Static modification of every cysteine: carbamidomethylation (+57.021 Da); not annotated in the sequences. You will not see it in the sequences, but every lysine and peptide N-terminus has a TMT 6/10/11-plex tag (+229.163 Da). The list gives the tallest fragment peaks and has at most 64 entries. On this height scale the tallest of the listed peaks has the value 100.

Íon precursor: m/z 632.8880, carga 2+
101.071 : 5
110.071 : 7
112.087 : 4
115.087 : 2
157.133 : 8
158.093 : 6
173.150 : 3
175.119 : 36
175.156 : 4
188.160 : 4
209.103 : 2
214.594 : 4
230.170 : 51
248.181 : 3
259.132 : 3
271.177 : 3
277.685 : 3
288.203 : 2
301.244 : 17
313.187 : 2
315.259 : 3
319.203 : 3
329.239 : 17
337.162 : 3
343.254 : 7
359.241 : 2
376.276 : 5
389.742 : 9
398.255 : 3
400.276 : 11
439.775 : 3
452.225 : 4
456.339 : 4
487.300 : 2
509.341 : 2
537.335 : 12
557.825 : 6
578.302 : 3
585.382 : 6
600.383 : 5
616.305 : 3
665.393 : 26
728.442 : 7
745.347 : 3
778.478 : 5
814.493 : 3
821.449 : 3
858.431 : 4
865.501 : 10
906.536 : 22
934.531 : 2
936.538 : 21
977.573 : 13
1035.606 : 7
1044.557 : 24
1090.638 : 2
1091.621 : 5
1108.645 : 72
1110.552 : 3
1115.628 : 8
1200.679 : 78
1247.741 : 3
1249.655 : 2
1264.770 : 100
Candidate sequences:
1. VAHQLQALR (very strong, 99%)
Chemical formula: C53[13C]4H98N17[15N]O14; Theoretical neutral mass: 1263.7614 Da; Precursor error: +0.0 ppm; Bond coverage: 8 of 8; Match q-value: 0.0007; Taxon: Homo sapiens; Observed mass: 1263.761 Da; Order taken from the database: none
Matched peaks:
mz,ion
1264.770,precursor
230.170,intact tag
175.119,y1
665.393,b4
906.536,b6
936.538,y8
301.244,a1
329.239,b1
977.573,b7
537.335,b3
400.276,b2
865.501,y7
389.742,b5^2
110.071,imm(H)
728.442,y6
158.093,y1-17
101.071,imm(Q)
778.478,b5
600.383,y5
112.087,imm(R-17)
337.162,internal-AHQ
271.177,y2-17
288.203,y2
509.341,a3
359.241,y3
313.187,internal-LQA
487.300,y4

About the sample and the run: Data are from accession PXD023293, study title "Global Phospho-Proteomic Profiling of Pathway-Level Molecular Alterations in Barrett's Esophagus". The biological material was derived from Homo sapiens. Pilot study mapping proteome and phosphoproteome changes in Barrett's esophagus lesions versus paired adjacent normal squamous tissue and biopsies from non-Barrett's patients. Two cohorts of ten biopsies each (discovery, deeply fractionated; validation, shallow) were TMT-multiplexed, with phosphopeptide enrichment. Recorded for this sample: material: esophageal biopsy; multiplexed: Barrett's esophagus, paired adjacent normal and non-Barrett's control biopsies. Enzyme used for proteolysis: trypsin. Instrument: Q Exactive HF-X. Note that fragments of known charge are reported as if singly charged.